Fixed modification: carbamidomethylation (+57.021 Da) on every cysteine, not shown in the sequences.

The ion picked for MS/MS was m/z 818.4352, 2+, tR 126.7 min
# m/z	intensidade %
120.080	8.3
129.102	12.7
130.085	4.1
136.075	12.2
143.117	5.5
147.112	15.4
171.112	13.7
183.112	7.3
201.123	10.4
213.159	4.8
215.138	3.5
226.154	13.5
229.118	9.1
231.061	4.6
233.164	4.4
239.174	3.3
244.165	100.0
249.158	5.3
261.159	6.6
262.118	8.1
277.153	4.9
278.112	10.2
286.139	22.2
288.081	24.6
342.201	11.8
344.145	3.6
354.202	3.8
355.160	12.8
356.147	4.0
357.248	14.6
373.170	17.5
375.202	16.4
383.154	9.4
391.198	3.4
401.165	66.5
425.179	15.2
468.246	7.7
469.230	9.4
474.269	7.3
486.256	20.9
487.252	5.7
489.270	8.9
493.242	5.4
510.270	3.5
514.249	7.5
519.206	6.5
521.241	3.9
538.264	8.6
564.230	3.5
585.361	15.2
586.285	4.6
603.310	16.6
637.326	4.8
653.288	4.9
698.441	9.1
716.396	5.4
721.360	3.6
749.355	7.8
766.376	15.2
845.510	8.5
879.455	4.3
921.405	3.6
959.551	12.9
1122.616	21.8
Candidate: LGDDIYNFIVEIPK
Confidence: almost certain, 99%
PTMs: none
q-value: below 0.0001
Identified fragments:
* 244.165 = y(2)
* 401.165 = b(4)
* 288.081 = internal GDD
* 286.139 = b(3)
* 1122.616 = y(9)
* 486.256 = a(5)
* 373.170 = a(4)
* 375.202 = internal NFI
* 147.112 = y(1)
* 585.361 = y(5)
* 425.179 = internal YNF
* 357.248 = y(3)
* 171.112 = b(2)
* 226.154 = y(2)-H2O
* 959.551 = y(8)
* 129.102 = y(1)-H2O
* 136.075 = imm Y
* 342.201 = internal IVE
* 201.123 = internal DI-CO
* 278.112 = internal YN
* 383.154 = b(4)-H2O
* 698.441 = y(6)
* 229.118 = internal DI
* 489.270 = internal FIVE
* 538.264 = internal IYNF
* 845.510 = y(7)
* 120.080 = imm F
* 262.118 = internal NF
* 514.249 = b(5)
* 474.269 = internal NFIV
* 261.159 = internal FI
* 143.117 = a(2)
* 249.158 = internal IY-CO
* 277.153 = internal IY
* 213.159 = internal IV
* 231.061 = internal DD
* 233.164 = internal FI-CO
* 130.085 = y(1)-NH3
* 344.145 = internal DDI
* 391.198 = internal IYN

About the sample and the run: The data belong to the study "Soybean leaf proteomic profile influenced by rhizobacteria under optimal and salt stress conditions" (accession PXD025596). This one is from Glycine max. Leaf protein extracted with a plant total protein kit after methanol/acetone washes, tryptic digestion, shotgun LC-MS/MS on Orbitrap, Mascot search against soybean RefSeq. Recorded for this sample: material: leaf; setting: growth chamber, vermiculite; time: 28 days after planting. The proteins were cleaved with trypsin. The peptides were measured on Q Exactive HF.